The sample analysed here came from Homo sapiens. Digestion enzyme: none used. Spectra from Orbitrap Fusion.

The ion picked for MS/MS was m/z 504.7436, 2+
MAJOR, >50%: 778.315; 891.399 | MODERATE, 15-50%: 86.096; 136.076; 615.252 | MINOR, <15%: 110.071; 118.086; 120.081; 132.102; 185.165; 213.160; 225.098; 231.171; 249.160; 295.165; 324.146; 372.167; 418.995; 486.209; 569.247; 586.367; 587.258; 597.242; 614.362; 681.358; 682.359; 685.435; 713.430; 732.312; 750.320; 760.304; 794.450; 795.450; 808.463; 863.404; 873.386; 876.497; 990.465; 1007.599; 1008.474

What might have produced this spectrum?
HSFGGEYLV (0.99)

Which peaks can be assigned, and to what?
778.315 -> b7, 891.399 -> b8, 86.096 -> Imm-L/I, 615.252 -> b6, 136.076 -> Imm-Y, 118.086 -> y1, 750.320 -> a7, 110.071 -> Imm-H, 231.171 -> y2, 225.098 -> b2, 760.304 -> b7-H2O, 597.242 -> b6-H2O, 213.160 -> y2-H2O, 863.404 -> a8, 587.258 -> a6, 486.209 -> b5, 1008.474 -> p, 873.386 -> b8-H2O, 372.167 -> b3, 120.081 -> Imm-F